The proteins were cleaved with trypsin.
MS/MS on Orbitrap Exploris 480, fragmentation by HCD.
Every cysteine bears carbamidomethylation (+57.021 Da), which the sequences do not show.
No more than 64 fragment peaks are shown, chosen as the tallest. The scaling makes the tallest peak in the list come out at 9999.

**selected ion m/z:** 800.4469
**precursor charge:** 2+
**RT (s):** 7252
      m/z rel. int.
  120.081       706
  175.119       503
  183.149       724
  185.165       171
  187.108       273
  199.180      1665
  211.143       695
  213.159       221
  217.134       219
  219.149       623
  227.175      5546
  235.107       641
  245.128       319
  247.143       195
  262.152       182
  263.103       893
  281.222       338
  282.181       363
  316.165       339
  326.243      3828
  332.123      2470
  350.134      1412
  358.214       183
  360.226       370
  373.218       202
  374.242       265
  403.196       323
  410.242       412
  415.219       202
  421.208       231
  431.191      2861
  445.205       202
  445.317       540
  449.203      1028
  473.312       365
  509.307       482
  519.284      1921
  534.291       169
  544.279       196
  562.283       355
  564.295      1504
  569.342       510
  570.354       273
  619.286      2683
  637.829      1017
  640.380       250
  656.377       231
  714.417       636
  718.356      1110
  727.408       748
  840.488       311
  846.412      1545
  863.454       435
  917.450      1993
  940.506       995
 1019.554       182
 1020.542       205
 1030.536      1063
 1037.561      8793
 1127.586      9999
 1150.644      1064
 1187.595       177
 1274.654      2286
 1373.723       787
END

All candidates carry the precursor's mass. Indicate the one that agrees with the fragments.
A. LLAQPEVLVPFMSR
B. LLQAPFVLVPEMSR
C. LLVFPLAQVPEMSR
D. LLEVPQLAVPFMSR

Answer: C, LLVFPLAQVPEMSR. Ion types: b and y; matched: 4 for A, 6 for B, 15 for C and 4 for D.

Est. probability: 99%
Fragment assignments: imm F 120.081 | y1 175.119 | PL-CO internal 183.149 | LV-CO internal 185.165 | a2 199.180 | PL internal 211.143 | LV internal 213.159 | FP-CO internal 217.134 | VF-CO internal 219.149 | b2 227.175 | FP internal 245.128 | VF internal 247.143 | y2 262.152 | PLA internal 282.181 | b3 326.243 | FPL internal 358.214 | LVF internal 360.226 | PLAQ internal 410.242 | a4 445.317 | b4 473.312 | PLAQV internal 509.307 | y10++ 564.295 | y5 619.286 | y11++ 637.829 | y6 718.356 | y7 846.412 | y8 917.450 | y9 1030.536 | y10 1127.586 | y11 1274.654 | y12 1373.723
Probably mixed in: DFSVLPPEPTLLDR (2+), giving b2 263.103 | b3 350.134 | b4 449.203 | b5 562.283 | y6 714.417 | y8 940.506 | y9 1037.561 | y10 1150.644